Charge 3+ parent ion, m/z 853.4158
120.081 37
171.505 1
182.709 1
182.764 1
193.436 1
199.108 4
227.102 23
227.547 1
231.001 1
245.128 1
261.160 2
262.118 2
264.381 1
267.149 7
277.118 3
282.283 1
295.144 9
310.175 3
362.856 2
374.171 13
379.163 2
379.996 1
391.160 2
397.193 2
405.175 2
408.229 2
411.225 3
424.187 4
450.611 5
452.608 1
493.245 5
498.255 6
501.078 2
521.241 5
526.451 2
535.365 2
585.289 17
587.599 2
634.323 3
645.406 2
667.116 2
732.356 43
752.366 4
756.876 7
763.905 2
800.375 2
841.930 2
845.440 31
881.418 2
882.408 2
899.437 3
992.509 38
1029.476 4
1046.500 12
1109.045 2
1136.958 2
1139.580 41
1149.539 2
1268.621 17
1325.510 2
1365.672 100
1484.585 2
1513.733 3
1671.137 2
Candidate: ITNFEFFFFPEFFLFSSTYK (prob. 99%)
Modifications: none | Calculated monoisotopic mass: 2557.2246 Da | Error: +0.4 ppm | Intensity explained: 88%
Annotated peaks: y11 1365.67 | y6 732.36 | y9 1139.58 | y8 992.51 | immonium F 120.08 | y7 845.44 | PE internal 227.10 | y5 585.29 | y10 1268.62 | FPE internal 374.17 | b8 1046.50 | FF internal 295.14 | FF-CO internal 267.15 | y12^2+ 756.88 | y4 498.26 | FFPE internal 521.24 | b6 752.37 | FEF internal 424.19 | b8-NH3 1029.48 | PE-CO internal 199.11 | y2 310.18 | PEFFL internal 634.32 | b7 899.44 | FE internal 277.12 | y3 411.23 | b7-NH3 882.41 | FFL internal 408.23 | b7-H2O 881.42 | FL internal 261.16 | NF internal 262.12 | NFE internal 391.16 | FP internal 245.13

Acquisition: The sample was obtained from Arabidopsis thaliana. Enzymatic digestion was performed using trypsin. What were the spectra measured on? Q Exactive. Fragments with a clear isotope pattern were recalculated as singly charged ions.